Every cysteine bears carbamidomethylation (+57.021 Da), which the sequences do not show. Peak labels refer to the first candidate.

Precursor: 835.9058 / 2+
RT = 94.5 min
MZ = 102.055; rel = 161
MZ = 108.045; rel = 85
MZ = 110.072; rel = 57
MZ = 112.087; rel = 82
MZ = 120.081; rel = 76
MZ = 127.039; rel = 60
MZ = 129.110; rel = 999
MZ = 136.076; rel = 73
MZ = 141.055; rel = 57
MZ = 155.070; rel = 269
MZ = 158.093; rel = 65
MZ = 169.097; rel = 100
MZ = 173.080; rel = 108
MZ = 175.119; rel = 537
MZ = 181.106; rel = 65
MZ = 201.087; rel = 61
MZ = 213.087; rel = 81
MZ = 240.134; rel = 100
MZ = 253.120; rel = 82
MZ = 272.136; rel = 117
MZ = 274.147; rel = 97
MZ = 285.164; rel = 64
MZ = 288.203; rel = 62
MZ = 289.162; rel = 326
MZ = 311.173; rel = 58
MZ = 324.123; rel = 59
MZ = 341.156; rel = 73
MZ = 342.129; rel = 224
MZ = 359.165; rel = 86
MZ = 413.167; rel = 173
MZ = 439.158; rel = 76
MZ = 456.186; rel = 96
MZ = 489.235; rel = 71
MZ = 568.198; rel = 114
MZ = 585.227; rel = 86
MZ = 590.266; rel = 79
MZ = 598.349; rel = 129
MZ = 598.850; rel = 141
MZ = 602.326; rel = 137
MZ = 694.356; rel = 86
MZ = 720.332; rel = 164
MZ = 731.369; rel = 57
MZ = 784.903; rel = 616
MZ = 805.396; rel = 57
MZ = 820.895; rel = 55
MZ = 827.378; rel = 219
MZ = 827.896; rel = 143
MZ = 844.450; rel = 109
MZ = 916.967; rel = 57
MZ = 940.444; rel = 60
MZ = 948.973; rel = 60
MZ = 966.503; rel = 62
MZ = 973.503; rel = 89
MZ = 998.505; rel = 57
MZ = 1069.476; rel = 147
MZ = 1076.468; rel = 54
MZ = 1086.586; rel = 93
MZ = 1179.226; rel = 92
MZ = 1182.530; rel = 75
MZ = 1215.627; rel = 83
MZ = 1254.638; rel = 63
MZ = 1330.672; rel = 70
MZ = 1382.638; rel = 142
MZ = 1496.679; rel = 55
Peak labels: 175.119 -> y1 +R, 289.162 -> y2 +N, 489.235 -> y4 +AE, 602.326 -> y5 +L, 731.369 -> y6 +E, 844.450 -> y7 +L, 973.503 -> y8 +E, 1086.586 -> y9 +L, 1215.627 -> y10 +E, 1330.672 -> y11 +D, 341.156 -> b3 +SN[-17.0265]R, 456.186 -> b4 +D, 585.227 -> b5 +E, 940.444 -> b8 +LEL, 1069.476 -> b9 +E, 1382.638 -> b12 +LAE, 1496.679 -> b13 +N, 158.093 -> y1-NH3, 272.136 -> y2-NH3, 439.158 -> b4-NH3, 568.198 -> b5-NH3, 827.378 -> prec-NH3++, 102.055 -> imm(E), 112.087 -> imm(R-NH3)
Peptide: SN[-17.0265]RDELELELAENR
Match probability: 70%
Neutral mass: 1669.797 Da

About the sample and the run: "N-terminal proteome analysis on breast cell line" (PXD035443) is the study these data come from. Sampled organism(s): Homo sapiens. Experimental condition: material: cells; extract: N-terminal peptide enrichment; fraction: high-pH reversed-phase fraction 04. The digest was prepared with trypsin. Tandem mass spectra were obtained on Q Exactive by means of HCD fragmentation.